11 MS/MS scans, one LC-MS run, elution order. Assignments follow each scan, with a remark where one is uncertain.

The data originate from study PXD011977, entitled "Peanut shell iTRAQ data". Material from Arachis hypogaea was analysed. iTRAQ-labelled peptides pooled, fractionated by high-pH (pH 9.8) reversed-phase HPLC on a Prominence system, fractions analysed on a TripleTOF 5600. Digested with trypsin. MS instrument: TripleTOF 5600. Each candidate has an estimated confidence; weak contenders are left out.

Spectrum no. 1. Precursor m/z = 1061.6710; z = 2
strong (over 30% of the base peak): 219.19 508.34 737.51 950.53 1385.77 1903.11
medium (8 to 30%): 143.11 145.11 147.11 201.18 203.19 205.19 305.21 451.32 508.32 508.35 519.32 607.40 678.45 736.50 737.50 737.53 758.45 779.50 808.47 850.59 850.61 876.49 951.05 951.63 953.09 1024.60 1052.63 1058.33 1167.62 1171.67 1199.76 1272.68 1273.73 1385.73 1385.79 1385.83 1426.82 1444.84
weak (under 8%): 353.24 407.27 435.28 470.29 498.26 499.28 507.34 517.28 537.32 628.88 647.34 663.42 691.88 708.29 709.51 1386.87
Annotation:
451.32  y(1) +K[iTRAQ8plex]
508.34  y(2) +G
607.40  y(3) +V
678.45  y(4) +A
779.50  y(5) +T
1024.60  y(8) +TGS
1171.67  y(9) +F
1385.79  y(11) +IT
737.51  b(1) +[iTRAQ8plex]-K[iTRAQ8plex]
850.59  b(2) +I
951.63  b(3) +T
1199.76  b(5) +FT
1444.84  b(8) +GST
758.45  b(9) 2+ +A
709.51  a(1)
305.21  tag ion
Top hit: [iTRAQ8plex]-K[iTRAQ8plex]ITFTGSTAVGK[iTRAQ8plex]
Conf.: 0.99
Other candidates: none found
PTMs: an iTRAQ 8-plex tag on the N-terminus, an iTRAQ 8-plex tag on K1 and an iTRAQ 8-plex tag on K12 | From protein: Succinate-semialdehyde dehydrogenase (Ahy_A07g035935, A0A445CEU3) | Neutral mass: 2121.327 Da

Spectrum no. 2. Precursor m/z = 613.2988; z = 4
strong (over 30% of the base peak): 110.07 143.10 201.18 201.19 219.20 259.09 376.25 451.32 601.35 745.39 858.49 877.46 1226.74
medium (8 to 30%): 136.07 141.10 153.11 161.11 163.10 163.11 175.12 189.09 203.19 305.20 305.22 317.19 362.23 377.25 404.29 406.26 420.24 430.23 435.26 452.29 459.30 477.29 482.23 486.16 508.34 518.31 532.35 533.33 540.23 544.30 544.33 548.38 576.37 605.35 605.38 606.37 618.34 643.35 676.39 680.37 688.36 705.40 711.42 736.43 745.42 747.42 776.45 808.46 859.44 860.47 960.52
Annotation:
175.12  y(1) +R
317.19  y(3) +AA
544.33  y(6) +GAV
601.35  y(7) +G
745.39  y(9) +GS
858.49  y(10) +L
376.25  b(1) +[iTRAQ8plex]-A
477.29  b(2) +T
605.35  b(3) +Q
676.39  b(4) +A
877.46  b(7) +GSG
859.44  b(7)-H2O
Top hit: [iTRAQ8plex]-ATQAGSGLVGDDDTLGSGGAVAAR
Conf.: 0.90
Other candidates: none found
PTMs: an iTRAQ 8-plex tag on the N-terminus | Neutral mass: 2449.166 Da

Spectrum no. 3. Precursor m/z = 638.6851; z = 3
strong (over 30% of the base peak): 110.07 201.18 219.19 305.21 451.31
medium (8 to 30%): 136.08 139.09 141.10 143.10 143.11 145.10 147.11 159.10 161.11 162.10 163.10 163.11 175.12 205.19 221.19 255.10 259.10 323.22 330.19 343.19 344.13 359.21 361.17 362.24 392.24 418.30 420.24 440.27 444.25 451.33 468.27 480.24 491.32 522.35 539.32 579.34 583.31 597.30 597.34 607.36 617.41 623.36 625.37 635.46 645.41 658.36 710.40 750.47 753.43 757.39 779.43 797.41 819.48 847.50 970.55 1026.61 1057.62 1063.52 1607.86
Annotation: no assignments
Top hit: not identified
Neutral mass: 1913.033 Da

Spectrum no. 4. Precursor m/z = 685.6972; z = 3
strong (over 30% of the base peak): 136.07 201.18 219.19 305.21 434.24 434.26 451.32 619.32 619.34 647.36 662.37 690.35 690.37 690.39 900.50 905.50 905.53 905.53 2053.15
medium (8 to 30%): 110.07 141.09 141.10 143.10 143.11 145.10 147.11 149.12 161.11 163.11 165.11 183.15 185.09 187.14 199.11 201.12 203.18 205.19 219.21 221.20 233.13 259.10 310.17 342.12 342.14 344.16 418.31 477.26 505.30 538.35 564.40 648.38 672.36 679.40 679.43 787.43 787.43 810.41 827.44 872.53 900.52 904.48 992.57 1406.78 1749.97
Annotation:
451.32  y(1) +K[iTRAQ8plex]
564.40  y(2) +L
679.43  y(3) +D
905.53  y(5) +PE
992.57  y(6) +S
434.26  b(1) +[iTRAQ8plex]-E
505.30  b(2) +A
619.34  b(3) +N
690.37  b(4) +A
787.43  b(5) +P
900.52  b(6) +I
672.36  b(4)-H2O
136.07  immonium Y
Top hit: [iTRAQ8plex]-EANAPIYSPEDLK[iTRAQ8plex]
Conf.: 0.99
Other candidates: none found
PTMs: an iTRAQ 8-plex tag on the N-terminus and an iTRAQ 8-plex tag on K13 | Neutral mass: 2054.070 Da

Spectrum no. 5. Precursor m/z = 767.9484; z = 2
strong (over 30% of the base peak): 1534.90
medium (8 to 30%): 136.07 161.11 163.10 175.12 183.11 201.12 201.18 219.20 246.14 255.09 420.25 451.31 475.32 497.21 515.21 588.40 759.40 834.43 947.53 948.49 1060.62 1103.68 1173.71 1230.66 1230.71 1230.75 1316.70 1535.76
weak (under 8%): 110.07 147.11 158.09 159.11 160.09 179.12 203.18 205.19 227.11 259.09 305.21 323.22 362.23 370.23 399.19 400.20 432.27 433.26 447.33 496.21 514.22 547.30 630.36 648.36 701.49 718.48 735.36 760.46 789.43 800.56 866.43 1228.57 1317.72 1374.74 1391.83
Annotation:
175.12  y(1) +R
432.27  y(4) +VSA
547.30  y(5) +D
735.36  y(7) +TS
834.43  y(8) +V
947.53  y(9) +L
1060.62  y(10) +I
1173.71  y(11) +L
362.23  b(1) +[iTRAQ8plex]-G
475.32  b(2) +L
588.40  b(3) +I
701.49  b(4) +L
800.56  b(5) +V
1103.68  b(8) +TSD
158.09  y(1)-NH3
447.33  a(2)
Top hit: [iTRAQ8plex]-GLILVTSDVSAR
Conf.: 0.99
Other candidates: none found
PTMs: an iTRAQ 8-plex tag on the N-terminus | Neutral mass: 1533.882 Da

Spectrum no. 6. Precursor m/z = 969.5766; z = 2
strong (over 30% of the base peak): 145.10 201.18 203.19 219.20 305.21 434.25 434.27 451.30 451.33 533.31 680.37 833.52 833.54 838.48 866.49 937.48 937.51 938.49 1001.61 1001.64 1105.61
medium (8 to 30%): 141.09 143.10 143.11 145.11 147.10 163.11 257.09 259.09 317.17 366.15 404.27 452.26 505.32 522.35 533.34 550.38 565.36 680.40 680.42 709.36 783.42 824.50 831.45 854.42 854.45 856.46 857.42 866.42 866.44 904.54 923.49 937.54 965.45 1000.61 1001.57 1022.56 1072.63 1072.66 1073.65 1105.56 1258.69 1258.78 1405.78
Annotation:
451.33  y(1) +K[iTRAQ8plex]
522.35  y(2) +A
833.54  y(5) +PLT
1001.64  y(7) +PA
1072.66  y(8) +A
1258.78  y(9) +W
434.25  b(1) +[iTRAQ8plex]-E
680.40  b(3) +VF
866.49  b(4) +W
937.51  b(5) +A
1105.61  b(7) +PA
505.32  a(2)
838.48  a(4)
305.21  tag ion
Top hit: [iTRAQ8plex]-EVFWAPAPLTAK[iTRAQ8plex]
Conf.: 0.99
Other candidates: none found
PTMs: an iTRAQ 8-plex tag on the N-terminus and an iTRAQ 8-plex tag on K12 | Neutral mass: 1937.139 Da

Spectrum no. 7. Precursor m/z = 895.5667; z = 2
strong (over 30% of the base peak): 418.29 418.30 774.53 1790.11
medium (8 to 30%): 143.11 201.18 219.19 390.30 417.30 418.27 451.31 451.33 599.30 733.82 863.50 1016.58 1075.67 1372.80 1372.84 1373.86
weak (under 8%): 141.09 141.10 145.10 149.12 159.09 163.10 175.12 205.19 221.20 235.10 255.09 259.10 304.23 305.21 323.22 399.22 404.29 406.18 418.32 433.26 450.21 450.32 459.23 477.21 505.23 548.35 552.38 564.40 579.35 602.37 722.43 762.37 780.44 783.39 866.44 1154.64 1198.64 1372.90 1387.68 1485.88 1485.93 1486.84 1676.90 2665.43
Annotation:
451.31  y(1) +K[iTRAQ8plex]
564.40  y(2) +I
774.53  y(4) +PL
1075.67  y(7) +SVD
1372.84  y(10) +PSI
418.30  b(1) +[iTRAQ8plex]-L
602.37  b(3) +PS
1016.58  b(7)
390.30  a(1)
1790.11  parent
305.21  tag ion
Top hit: [iTRAQ8plex]-LPSISVDPLIK[iTRAQ8plex]
Conf.: 0.80
Other candidates: none found
Neutral mass: 1789.119 Da

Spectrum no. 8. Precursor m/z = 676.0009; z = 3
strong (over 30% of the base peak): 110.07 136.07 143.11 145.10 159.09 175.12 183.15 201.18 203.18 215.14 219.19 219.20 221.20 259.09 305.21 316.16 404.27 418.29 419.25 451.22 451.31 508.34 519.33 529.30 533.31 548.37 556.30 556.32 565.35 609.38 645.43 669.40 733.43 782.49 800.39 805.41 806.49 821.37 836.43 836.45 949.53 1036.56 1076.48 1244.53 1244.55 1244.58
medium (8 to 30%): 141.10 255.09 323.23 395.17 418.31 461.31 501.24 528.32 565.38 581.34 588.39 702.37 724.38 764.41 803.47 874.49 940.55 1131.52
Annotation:
175.12  y(1) +R
451.22  y(3) +FE
1076.48  y(8)
1244.55  y(10) +PA
419.25  b(1) +[iTRAQ8plex]-N
556.32  b(2) +H
669.40  b(3) +I
782.49  b(4) +L
528.32  a(2)
110.07  immonium H
Top hit: [iTRAQ8plex]-NHILPAFESFDFER
Conf.: 0.99
Other candidates: none found
PTMs: an iTRAQ 8-plex tag on the N-terminus | Neutral mass: 2024.981 Da

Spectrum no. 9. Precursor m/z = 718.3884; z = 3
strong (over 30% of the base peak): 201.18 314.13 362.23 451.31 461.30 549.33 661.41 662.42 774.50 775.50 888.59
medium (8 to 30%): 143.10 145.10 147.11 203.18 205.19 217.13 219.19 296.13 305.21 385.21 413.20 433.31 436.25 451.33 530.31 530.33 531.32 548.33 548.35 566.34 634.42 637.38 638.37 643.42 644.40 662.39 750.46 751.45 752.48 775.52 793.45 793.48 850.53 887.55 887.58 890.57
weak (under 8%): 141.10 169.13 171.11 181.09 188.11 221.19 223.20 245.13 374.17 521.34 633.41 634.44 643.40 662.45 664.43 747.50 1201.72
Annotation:
451.31  y(1) +K[iTRAQ8plex]
436.25  b(1) +[iTRAQ8plex]-M
549.33  b(2) +L
662.42  b(3) +L
793.45  b(4) +M
433.31  y(1)-H2O
548.33  y(2)-NH3
531.32  b(2)-H2O
644.40  b(3)-H2O
521.34  a(2)
634.42  a(3)
374.17  int EPF
305.21  tag ion
Top hit: [iTRAQ8plex]-MLLMPVEPFEPNK[iTRAQ8plex]
Conf.: 0.90
Other candidates: none found
PTMs: an iTRAQ 8-plex tag on the N-terminus and an iTRAQ 8-plex tag on K13 | Neutral mass: 2152.143 Da

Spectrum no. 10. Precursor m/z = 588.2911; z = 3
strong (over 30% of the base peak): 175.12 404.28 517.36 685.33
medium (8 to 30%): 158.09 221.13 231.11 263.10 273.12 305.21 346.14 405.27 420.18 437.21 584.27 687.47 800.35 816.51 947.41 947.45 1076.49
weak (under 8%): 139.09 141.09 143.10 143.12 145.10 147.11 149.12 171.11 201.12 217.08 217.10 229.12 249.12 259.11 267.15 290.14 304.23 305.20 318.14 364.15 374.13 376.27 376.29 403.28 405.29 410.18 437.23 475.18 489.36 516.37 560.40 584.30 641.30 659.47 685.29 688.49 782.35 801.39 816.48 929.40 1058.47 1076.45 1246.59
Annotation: no assignments
Top hit: unknown
Neutral mass: 1761.851 Da

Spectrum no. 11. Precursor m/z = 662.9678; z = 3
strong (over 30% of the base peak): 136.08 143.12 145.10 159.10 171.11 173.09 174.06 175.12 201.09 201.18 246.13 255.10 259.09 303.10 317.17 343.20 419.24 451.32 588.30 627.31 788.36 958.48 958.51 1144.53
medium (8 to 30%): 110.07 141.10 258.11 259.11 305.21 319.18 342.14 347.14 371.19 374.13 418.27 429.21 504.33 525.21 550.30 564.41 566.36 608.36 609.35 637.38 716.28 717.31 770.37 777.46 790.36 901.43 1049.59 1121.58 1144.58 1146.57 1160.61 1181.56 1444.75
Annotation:
175.12  y(1) +R
588.30  y(4) +FHE
788.36  y(6) +AE
958.48  y(8) +GL
1144.53  y(9) +W
174.06  b(1) +[Acetyl]-M
303.10  b(2) +E
374.13  b(3) +A
770.37  y(6)-H2O
1181.56  b(11)-H2O
371.19  int EAVA
110.07  immonium H
Top hit: [Acetyl]-MEAVAEGLWGLAEFHER
Conf.: 0.85
Other candidates: none found
PTMs: acetylation on the N-terminus | From protein: Sister chromatid cohesion protein SCC4 (Ahy_B07g087355, A0A444YBW9) | Neutral mass: 1985.882 Da